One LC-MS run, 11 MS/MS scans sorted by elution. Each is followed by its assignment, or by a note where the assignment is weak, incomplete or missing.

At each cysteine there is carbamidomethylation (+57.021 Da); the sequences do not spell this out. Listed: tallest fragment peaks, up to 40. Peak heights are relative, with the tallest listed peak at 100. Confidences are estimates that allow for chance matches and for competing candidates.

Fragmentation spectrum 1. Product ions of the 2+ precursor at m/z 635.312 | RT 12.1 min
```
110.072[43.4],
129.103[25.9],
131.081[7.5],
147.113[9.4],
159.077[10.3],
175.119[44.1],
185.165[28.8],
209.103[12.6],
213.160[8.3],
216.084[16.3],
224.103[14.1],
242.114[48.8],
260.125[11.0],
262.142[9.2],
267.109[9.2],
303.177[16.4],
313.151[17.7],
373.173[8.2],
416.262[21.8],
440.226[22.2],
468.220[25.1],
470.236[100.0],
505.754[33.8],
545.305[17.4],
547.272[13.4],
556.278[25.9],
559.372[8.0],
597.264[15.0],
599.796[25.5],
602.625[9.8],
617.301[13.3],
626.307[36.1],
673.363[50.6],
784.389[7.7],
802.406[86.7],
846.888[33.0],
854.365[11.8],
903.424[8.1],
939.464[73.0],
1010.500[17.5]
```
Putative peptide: ASTAHEQEIQR
P(correct): 99%
Alternatives: none found
Formula: C51H84N18O20; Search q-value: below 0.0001; Residues whose order the peaks leave open: none
Fragment annotation: 470.236 -> y7++, 802.406 -> y6+, 939.464 -> y7+, 673.363 -> y5+, 242.114 -> b3-H2O+, 175.119 -> y1+, 110.072 -> H immonium, 626.307 -> p-H2O++, 505.754 -> y8++, 556.278 -> y9++, 599.796 -> y10++, 468.220 -> b5+, 440.226 -> a5+, 416.262 -> y3+, 313.151 -> b4-H2O+, 1010.500 -> y8+, 545.305 -> y4+, 303.177 -> y2+, 597.264 -> b6+, 547.272 -> y9-H2O++, 209.103 -> internal AH, 854.365 -> b8+, 260.125 -> b3+, 159.077 -> b2+, 267.109 -> internal HE, 784.389 -> y6-H2O+, 131.081 -> a2+

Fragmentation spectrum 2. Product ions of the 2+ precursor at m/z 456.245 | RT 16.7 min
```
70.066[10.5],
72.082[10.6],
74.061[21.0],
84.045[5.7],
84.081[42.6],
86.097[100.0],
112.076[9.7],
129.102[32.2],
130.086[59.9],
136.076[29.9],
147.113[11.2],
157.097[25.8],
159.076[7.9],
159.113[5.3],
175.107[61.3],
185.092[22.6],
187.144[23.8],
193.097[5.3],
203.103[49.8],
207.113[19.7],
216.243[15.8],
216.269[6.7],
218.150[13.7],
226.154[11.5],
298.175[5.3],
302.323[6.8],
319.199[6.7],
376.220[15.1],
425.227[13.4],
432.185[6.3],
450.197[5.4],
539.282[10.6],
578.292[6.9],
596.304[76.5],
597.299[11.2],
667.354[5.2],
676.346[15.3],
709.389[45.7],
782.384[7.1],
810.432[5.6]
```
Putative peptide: TTIGYGTAK
P(correct): 99%
Alternatives: none found
Formula: C40H66N10O14; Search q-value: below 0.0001; Residues whose order the peaks leave open: none
Fragment annotation: 86.097 -> L/I immonium, 596.304 -> y6+, 175.107 -> a2+, 130.086 -> y1-NH3+, 203.103 -> b2+, 709.389 -> y7+, 84.081 -> K-NH3 immonium, 129.102 -> y1-H2O+, 136.076 -> Y immonium, 185.092 -> b2-H2O+, 74.061 -> a1+, 376.220 -> y4+, 218.150 -> y2+, 147.113 -> y1+, 539.282 -> y5+, 159.076 -> internal GT, 578.292 -> y6-H2O+, 319.199 -> y3+, 810.432 -> y8+, 298.175 -> b3-H2O+

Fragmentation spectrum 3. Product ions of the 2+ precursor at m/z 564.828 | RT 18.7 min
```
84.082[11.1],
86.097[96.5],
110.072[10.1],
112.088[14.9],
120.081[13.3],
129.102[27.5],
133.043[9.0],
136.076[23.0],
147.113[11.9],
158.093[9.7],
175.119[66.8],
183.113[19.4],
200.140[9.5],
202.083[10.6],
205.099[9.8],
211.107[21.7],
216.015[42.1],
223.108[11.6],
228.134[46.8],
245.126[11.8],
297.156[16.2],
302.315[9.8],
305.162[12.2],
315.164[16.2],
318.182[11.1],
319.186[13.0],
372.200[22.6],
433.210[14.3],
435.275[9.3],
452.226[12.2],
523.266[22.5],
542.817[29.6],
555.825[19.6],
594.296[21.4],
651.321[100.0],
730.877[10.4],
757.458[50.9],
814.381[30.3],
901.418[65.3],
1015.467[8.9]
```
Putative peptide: TNRPVLSVSR
P(correct): 60%
Alternatives: none found
Fragment annotation: 86.097 -> L/I immonium, 175.119 -> y1+, 757.458 -> y7+, 372.200 -> b3+, 555.825 -> p-H2O++, 112.088 -> R-NH3 immonium, 452.226 -> b4-NH3+, 245.126 -> y2-NH3+, 158.093 -> y1-NH3+
Likely interfering peptide: LNSYGAAYNR, charge 2, m/z 564.78; its peaks: 228.134 -> b2+, 315.164 -> b3+, 523.266 -> y4+, 594.296 -> y5+, 651.321 -> y6+, 814.381 -> y7+, 901.418 -> y8+

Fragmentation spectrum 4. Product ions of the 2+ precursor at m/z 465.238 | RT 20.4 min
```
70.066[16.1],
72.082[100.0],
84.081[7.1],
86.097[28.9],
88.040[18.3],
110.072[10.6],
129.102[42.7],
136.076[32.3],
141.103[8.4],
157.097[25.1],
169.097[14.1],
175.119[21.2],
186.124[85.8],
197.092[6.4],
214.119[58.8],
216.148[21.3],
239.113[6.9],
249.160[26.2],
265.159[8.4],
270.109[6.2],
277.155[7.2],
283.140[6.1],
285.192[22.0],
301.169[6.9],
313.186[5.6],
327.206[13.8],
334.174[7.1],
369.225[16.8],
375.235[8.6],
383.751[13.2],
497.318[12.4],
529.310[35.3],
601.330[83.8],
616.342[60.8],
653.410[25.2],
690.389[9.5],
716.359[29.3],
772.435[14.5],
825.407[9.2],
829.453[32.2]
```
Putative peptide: NVDPESLR
P(correct): 99%
Alternatives: none found
Formula: C38H64N12O15; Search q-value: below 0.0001; Residues whose order the peaks leave open: N1-V2, P4-E5, S6-L7
Fragment annotation: 72.082 -> V immonium, 186.124 -> a2+, 601.330 -> y5+, 214.119 -> b2+, 716.359 -> y6+, 86.097 -> L/I immonium, 175.119 -> y1+, 88.040 -> D immonium, 70.066 -> P immonium, 375.235 -> y3+, 301.169 -> y5++, 197.092 -> b2-NH3+
Likely interfering peptide: VGGVSPSGLR, charge 2, m/z 464.77; its peaks: 157.097 -> b2+, 313.186 -> b4+, 529.310 -> y5+, 616.342 -> y6+, 772.435 -> y8+, 829.453 -> y9+

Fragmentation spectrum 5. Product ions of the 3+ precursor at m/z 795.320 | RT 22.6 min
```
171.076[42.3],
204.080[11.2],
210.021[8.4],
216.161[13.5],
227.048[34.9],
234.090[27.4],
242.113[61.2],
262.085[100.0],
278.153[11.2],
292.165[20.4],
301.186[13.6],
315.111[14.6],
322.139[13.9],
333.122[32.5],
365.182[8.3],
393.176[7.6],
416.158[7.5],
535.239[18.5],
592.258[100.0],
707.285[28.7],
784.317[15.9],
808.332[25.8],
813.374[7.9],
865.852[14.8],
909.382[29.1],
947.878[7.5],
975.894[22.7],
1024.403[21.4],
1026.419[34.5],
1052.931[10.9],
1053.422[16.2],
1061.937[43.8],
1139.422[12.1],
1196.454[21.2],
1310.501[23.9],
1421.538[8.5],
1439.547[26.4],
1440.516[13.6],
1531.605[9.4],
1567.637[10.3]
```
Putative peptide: TCATGYYKENGDDTTDGPCMK
P(correct): 99%
Alternatives: none found
Formula: C96H146N26O39S3; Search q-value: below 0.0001; Residues whose order the peaks leave open: T1-C2, G5-Y6, P18-C19, M20-K21
Fragment annotation: 262.085 -> b2+, 592.258 -> y5+, 1061.937 -> y19++, 1026.419 -> y18++, 333.122 -> b3+, 909.382 -> y8+, 707.285 -> y6+, 234.090 -> a2+, 1439.547 -> y13+, 808.332 -> y7+, 1310.501 -> y12+, 975.894 -> y17++, 1024.403 -> y9+, 1196.454 -> y11+, 292.165 -> internal YK, 535.239 -> y4+, 1053.422 -> y19-NH3++, 784.317 -> y14++, 865.852 -> y15++, 315.111 -> b3-H2O+, 322.139 -> internal TGY, 1139.422 -> y10+, 278.153 -> y2+, 1052.931 -> y19-H2O++, 1567.637 -> y14+, 1421.538 -> y13-H2O+, 393.176 -> internal ATGY, 416.158 -> b4-H2O+

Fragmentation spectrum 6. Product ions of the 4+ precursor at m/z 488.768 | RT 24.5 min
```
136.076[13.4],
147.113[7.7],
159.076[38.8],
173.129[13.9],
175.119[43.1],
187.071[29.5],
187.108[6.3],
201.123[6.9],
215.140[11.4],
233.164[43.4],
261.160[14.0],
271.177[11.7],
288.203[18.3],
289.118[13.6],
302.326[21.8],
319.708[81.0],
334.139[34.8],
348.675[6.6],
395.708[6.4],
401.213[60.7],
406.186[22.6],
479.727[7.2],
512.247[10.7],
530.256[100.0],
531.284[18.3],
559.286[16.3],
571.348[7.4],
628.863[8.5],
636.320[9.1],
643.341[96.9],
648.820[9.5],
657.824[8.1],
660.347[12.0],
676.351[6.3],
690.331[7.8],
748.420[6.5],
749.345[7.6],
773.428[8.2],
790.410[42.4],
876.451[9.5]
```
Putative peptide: RATTEHDFLKDPIRPR
P(correct): 90%
Alternatives: none found
Formula: C85H138N28O25; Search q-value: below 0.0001; Source protein: Aminoacyl-histidine dipeptidase (QR46_4897, A0A132NM51); Organism: Giardia duodenalis; Residues whose order the peaks leave open: R1-E5, L9-D11, I13-P15
Fragment annotation: 319.708 -> y5++, 175.119 -> y1+, 406.186 -> b7++, 559.286 -> b5+, 271.177 -> y4++, 648.820 -> b11-H2O++, 628.863 -> y10++, 657.824 -> b11++, 571.348 -> y9++, 479.727 -> b8++, 348.675 -> b6++

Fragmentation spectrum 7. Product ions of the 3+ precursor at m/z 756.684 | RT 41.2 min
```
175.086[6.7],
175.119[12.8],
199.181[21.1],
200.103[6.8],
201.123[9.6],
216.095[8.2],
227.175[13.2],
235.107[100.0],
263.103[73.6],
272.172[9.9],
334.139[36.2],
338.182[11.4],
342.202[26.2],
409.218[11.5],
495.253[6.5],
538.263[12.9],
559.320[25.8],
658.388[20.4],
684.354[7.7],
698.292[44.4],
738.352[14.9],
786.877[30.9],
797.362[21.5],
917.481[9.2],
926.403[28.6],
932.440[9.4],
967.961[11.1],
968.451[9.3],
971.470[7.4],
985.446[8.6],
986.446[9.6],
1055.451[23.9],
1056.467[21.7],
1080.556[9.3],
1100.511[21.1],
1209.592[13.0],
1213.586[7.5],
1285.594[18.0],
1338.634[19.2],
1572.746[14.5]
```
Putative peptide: DFAAGAYPHEEYCVVSSLPR
P(correct): 99%
Alternatives: none found
Formula: C101H146N26O32S; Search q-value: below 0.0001; Residues whose order the peaks leave open: D1-F2, G5-Y7, C13-V14, S16-L18
Fragment annotation: 235.107 -> a2+, 263.103 -> b2+, 334.139 -> b3+, 786.877 -> y13++, 559.320 -> y5+, 658.388 -> y6+, 1338.634 -> y11+, 738.352 -> y12++, 1572.746 -> y13+, 1209.592 -> y10+, 175.119 -> y1+, 967.961 -> y17++, 272.172 -> y2+, 201.123 -> internal SL, 932.440 -> y16++, 1080.556 -> y9+, 917.481 -> y8+, 200.103 -> internal AAG

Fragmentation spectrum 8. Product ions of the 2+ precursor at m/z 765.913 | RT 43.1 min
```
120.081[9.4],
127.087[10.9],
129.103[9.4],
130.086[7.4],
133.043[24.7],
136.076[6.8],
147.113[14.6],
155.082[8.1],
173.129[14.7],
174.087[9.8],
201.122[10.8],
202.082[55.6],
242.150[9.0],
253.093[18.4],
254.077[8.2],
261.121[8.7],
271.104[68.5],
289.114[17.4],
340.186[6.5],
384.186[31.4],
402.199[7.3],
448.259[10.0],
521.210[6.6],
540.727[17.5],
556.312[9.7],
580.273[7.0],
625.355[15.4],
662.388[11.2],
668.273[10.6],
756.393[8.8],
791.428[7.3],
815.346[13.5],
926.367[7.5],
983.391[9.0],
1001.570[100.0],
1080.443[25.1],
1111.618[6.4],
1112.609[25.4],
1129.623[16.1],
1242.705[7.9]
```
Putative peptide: NSSIQPIETLAMVK
P(correct): 99%
Alternatives: none found
Formula: C66H115N17O22S; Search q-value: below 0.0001; Residues whose order the peaks leave open: N1-S2, P6-I7, T9-L10, A11-V13
Fragment annotation: 1001.570 -> y9+, 271.104 -> b3-H2O+, 202.082 -> b2+, 384.186 -> b4-H2O+, 1112.609 -> y10-NH3+, 289.114 -> b3+, 1129.623 -> y10+, 625.355 -> internal PIETLA, 173.129 -> internal SI-CO, 147.113 -> y1+, 662.388 -> y6+, 201.122 -> internal SI, 448.259 -> y4+, 174.087 -> a2+, 556.312 -> y10-H2O++, 129.103 -> y1-H2O+, 242.150 -> internal IQ, 261.121 -> a3+, 1242.705 -> y11+, 130.086 -> y1-NH3+, 791.428 -> y7+, 402.199 -> b4+, 340.186 -> internal PIE, 1111.618 -> y10-H2O+
Likely interfering peptide: FPYMEFPGSCPGCGESNTMK, charge 3, m/z 765.98; its peaks: 580.273 -> y5+, 668.273 -> b5+, 815.346 -> b6+, 926.367 -> y8+, 983.391 -> y9+, 1080.443 -> y10+

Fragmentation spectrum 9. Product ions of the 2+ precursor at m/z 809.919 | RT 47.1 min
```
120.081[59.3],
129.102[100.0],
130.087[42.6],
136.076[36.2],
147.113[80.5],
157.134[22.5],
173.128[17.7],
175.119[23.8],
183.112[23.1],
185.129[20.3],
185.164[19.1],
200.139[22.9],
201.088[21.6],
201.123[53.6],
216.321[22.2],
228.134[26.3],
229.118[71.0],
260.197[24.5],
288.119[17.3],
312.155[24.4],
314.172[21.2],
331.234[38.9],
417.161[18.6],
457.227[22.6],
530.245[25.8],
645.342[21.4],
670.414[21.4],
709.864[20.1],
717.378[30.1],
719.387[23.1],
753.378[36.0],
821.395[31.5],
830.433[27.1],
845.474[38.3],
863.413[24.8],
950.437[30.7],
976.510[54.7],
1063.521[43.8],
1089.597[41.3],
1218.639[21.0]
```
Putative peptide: LSEAELMKEAADALK
P(correct): 99%
Alternatives: none found
Formula: C69H119N17O25S; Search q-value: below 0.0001; Residues whose order the peaks leave open: E9-D12
Fragment annotation: 129.102 -> y1-H2O+, 147.113 -> y1+, 976.510 -> y9+, 201.123 -> b2+, 130.087 -> y1-NH3+, 1089.597 -> y10+, 331.234 -> y3+, 845.474 -> y8+, 753.378 -> y14++, 717.378 -> y7+, 530.245 -> b5+, 260.197 -> y2+, 312.155 -> b3-H2O+, 183.112 -> b2-H2O+, 157.134 -> internal AL-CO, 201.088 -> internal EA, 645.342 -> y12++, 314.172 -> internal AEL, 1218.639 -> y11+, 185.129 -> internal AL, 709.864 -> y13++, 417.161 -> internal SEAE, 173.128 -> a2+, 288.119 -> internal SEA

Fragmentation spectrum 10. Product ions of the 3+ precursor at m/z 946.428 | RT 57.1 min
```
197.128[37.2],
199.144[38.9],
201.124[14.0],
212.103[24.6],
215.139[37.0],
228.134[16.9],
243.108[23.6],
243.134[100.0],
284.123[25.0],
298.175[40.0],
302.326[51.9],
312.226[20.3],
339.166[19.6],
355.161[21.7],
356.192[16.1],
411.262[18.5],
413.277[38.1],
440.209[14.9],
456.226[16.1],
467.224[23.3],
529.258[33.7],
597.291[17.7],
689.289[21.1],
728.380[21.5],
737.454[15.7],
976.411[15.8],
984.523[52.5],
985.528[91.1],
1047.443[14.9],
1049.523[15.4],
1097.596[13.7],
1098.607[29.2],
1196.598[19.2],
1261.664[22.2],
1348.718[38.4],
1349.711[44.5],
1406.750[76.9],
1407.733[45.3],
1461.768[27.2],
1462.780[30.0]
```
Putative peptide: VQEYKPGMSYM[Oxidation]IEAFATWCPPCR
P(correct): 70%
Alternatives: VQEYKPGM[Oxidation]SYMIEAFATWCPPCR (20%)
The site of the modification is ambiguous.
Source protein: Protein disulfide reductase/ TlpA-like family protein/ FixW (QR46_1281, A0A132NXA2); Organism: Giardia duodenalis
Fragment annotation (best match): 529.258 -> y4+, 467.224 -> b8++, 689.289 -> y5+, 339.166 -> b3-H2O+, 228.134 -> b2+, 976.411 -> y7+, 1047.443 -> y8+

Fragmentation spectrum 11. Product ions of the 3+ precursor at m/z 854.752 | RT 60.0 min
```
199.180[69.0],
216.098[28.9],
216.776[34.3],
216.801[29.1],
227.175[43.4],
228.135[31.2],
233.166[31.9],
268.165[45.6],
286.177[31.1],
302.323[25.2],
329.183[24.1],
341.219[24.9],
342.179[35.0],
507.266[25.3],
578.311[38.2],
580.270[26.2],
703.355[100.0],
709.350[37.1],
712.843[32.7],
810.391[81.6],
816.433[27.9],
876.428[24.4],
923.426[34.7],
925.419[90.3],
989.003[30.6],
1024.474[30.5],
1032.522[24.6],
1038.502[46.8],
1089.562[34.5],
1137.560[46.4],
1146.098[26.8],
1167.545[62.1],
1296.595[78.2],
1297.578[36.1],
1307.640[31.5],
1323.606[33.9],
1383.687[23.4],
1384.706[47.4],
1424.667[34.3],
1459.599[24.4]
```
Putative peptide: KSADNMYLTIKEEIDTMAANFR via the M+1 peak
P(correct): 90%
Alternatives: none found
Formula: C110H177N29O37S2; Residues whose order the peaks leave open: K1-L8, M17-A18, A19-R22
Fragment annotation: 925.419 -> y8+, 810.391 -> y7+, 1296.595 -> y11+, 1167.545 -> y10+, 1038.502 -> y9+, 1137.560 -> b10+, 709.350 -> y6+, 923.426 -> b8+, 712.843 -> y12++, 1024.474 -> b9+, 507.266 -> y4+, 876.428 -> b15++

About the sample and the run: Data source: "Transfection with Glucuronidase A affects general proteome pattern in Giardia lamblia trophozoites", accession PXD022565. The material is from Giardia duodenalis assemblage B. Trophozoite pellets lysed in 8 M urea, reduced, alkylated, acetone precipitated, trypsin digested; 500 ng injected in triplicate on EASY-nLC 1000 C18 60 min gradient, Q Exactive HF, top-15 data-dependent acquisition. The sample: strain: WBC6; material: trophozoites; genotype: wild type (untransfected); medium: modified TYI-S-33. Protein digestion was performed with trypsin. Tandem mass spectra were obtained on Q Exactive HF by means of HCD fragmentation.